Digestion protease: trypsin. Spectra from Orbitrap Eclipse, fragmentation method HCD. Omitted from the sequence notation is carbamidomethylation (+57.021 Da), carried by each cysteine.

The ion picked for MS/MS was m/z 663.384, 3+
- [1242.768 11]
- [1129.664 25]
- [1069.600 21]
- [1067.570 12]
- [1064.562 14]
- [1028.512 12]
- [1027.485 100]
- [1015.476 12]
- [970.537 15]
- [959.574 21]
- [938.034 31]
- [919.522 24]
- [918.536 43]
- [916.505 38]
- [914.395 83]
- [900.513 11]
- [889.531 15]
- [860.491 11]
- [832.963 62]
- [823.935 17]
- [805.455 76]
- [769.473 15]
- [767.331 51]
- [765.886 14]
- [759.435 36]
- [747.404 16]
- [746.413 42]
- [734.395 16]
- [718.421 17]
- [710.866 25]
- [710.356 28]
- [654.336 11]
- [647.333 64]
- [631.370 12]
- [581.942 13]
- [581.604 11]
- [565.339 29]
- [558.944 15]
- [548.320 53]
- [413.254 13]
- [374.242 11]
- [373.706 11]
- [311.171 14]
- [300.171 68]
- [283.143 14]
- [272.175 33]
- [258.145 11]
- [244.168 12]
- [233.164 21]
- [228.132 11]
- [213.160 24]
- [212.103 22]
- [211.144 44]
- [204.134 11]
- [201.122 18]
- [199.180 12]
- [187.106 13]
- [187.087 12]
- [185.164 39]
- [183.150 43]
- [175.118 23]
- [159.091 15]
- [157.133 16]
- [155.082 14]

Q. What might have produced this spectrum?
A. LPIPRPGEVLGLVGTN[+0.9840]GIGK
Match confidence: 0.95

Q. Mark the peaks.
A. 204.134 y2+; 374.242 y4+; 647.333 y7+; 746.413 y8+; 373.706 y8++; 916.505 y10+; 832.963 y17++; 938.034 y19++; 211.144 b2+; 860.491 b8+; 959.574 b9+; 1129.664 b11+; 565.339 b11++; 1242.768 b12+; 187.106 y2-NH3+; 183.150 a2+; 228.132 int(GIG); 258.145 int(VGT)

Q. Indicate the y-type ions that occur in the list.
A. y2, y4, y7, y8, y10, y17 and y19.

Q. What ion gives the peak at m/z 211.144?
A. Peak m/z 211.144 -> b2+: the first 2 residues (LP), charge 1+.

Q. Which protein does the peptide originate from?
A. ATP-binding cassette sub-family E member 1 (H671_3g9711, A0A061I9K1), residues 152 to 171; it is shared, with other genes numbering 1.